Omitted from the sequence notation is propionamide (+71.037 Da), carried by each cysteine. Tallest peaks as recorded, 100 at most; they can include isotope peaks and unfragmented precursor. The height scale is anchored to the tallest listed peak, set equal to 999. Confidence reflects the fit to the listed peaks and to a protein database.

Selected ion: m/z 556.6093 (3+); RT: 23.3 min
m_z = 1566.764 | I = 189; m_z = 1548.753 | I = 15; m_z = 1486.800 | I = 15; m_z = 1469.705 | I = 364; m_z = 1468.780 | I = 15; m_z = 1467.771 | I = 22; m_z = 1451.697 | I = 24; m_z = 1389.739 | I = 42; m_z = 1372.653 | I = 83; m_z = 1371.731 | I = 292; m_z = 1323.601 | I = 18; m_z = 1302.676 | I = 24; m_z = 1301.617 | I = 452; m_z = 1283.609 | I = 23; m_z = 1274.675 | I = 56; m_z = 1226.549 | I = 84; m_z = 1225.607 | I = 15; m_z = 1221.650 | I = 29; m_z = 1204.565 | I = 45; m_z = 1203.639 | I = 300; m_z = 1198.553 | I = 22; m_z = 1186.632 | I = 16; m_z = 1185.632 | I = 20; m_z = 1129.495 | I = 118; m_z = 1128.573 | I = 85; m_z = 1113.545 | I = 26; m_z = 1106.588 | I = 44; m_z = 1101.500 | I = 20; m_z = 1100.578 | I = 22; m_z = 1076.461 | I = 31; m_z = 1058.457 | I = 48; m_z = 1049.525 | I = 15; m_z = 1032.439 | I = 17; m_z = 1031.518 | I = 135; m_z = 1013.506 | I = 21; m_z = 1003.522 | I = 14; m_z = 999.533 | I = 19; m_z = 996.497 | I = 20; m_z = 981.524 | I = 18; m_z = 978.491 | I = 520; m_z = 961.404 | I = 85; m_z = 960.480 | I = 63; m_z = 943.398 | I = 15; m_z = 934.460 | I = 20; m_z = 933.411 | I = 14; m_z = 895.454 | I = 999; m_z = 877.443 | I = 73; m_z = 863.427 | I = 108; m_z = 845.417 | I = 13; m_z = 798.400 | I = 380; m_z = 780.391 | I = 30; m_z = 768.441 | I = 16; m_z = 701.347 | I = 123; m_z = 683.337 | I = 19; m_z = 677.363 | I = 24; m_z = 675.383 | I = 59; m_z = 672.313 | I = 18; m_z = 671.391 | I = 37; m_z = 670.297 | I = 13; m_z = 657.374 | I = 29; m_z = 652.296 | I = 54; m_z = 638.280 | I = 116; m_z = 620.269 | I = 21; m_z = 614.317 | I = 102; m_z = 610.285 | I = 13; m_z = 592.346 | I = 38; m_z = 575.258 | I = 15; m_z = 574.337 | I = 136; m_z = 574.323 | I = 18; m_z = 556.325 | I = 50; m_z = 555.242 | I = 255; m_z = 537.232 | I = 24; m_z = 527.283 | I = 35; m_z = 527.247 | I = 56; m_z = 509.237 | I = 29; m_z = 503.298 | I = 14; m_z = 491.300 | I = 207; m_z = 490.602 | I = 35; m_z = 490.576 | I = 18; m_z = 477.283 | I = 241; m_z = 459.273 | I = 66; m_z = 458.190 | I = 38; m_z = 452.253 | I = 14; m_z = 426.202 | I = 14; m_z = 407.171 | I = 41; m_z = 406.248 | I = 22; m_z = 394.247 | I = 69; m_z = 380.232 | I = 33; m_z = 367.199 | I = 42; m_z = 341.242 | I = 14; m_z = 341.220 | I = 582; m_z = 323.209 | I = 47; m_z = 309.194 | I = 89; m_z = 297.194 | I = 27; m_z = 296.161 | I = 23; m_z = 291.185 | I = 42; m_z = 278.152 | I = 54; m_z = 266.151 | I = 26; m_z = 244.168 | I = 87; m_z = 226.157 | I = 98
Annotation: nothing assigned
Candidates, best first: no peptide assigned

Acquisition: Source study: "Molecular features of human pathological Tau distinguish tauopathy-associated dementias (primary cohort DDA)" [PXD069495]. The sample was sourced from Homo sapiens. The sample: material: cerebral cortex; clinical group: Alzheimer disease; extract: sarkosyl-insoluble fraction. For digestion, trypsin was used. These spectra were measured on timsTOF Pro.